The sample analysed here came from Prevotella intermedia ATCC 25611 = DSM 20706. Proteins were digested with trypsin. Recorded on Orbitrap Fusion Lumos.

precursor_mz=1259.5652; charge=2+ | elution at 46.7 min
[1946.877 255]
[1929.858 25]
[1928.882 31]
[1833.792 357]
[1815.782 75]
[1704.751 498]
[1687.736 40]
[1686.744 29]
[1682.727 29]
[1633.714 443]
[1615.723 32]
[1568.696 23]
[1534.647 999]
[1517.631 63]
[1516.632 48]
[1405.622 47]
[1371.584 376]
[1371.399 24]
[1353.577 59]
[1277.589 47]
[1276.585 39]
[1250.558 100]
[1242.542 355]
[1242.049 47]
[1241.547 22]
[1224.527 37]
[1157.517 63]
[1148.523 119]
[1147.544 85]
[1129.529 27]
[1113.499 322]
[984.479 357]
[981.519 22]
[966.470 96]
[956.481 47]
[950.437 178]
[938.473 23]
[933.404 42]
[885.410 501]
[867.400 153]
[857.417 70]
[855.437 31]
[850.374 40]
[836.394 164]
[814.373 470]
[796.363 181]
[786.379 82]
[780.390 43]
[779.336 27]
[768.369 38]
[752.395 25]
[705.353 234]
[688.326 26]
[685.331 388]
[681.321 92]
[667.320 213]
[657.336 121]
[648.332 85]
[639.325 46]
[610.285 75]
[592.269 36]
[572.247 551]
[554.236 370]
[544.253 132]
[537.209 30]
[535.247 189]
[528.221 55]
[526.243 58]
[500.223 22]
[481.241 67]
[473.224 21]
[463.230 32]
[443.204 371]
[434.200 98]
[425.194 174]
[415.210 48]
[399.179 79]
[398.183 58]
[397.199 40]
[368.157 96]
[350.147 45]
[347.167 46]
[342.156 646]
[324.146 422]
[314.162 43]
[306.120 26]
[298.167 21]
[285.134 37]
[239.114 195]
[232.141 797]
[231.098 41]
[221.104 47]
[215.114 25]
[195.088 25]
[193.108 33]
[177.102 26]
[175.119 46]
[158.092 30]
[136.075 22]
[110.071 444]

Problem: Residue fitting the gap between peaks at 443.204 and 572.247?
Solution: The two peaks differ by 129.043; this matches glutamate (E), residue mass 129.043.

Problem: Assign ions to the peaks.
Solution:
mz,ion
175.119,y1 +R
232.141,y2 +G
347.167,y3 +D
434.200,y4 +S
535.247,y5 +T
648.332,y6 +L
705.353,y7 +G
836.394,y8 +M
950.437,y9 +N
1113.499,y10 +Y
1242.542,y11 +E
1371.584,y12 +E
1534.647,y13 +Y
1633.714,y14 +V
1704.751,y15 +A
1833.792,y16 +E
1946.877,y17 +L
1157.517,y20²⁺ +HTE
342.156,b3 +GFH
443.204,b4 +T
572.247,b5 +E
685.331,b6 +L
814.373,b7 +E
885.410,b8 +A
984.479,b9 +V
1147.544,b10 +Y
1276.585,b11 +E
1405.622,b12 +E
1568.696,b13 +Y
1682.727,b14 +N
158.092,y1-NH3
215.114,y2-NH3
688.326,y7-NH3
933.404,y9-NH3
1224.527,y11-H2O
1353.577,y12-H2O
1516.632,y13-H2O
1517.631,y13-NH3
1686.744,y15-H2O
1687.736,y15-NH3
1815.782,y16-H2O
1928.882,y17-H2O
1929.858,y17-NH3
1148.523,y20-H2O²⁺
324.146,b3-H2O
425.194,b4-H2O
554.236,b5-H2O
667.320,b6-H2O
796.363,b7-H2O
867.400,b8-H2O
966.470,b9-H2O
1129.529,b10-H2O
177.102,a2
314.162,a3
415.210,a4
544.253,a5
657.336,a6
786.379,a7
857.417,a8
956.481,a9
1250.558,precursor-H2O²⁺
221.104,internal-HT-H2O
231.098,internal-TE
239.114,internal-HT
285.134,internal-FH
350.147,internal-HTE-H2O
368.157,internal-HTE
473.224,internal-TELE
481.241,internal-HTEL
110.071,immonium H
136.075,immonium Y
1277.589,b11 M+1

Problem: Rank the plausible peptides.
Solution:
1) GFHTELEAVYEEYNMGLTSDGR	secure, 99%

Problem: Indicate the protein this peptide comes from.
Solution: Peptidase M16 (CTM58_01135, A0A2M8TSA9), residues 201 to 222; number of other genes with the same peptide: 13.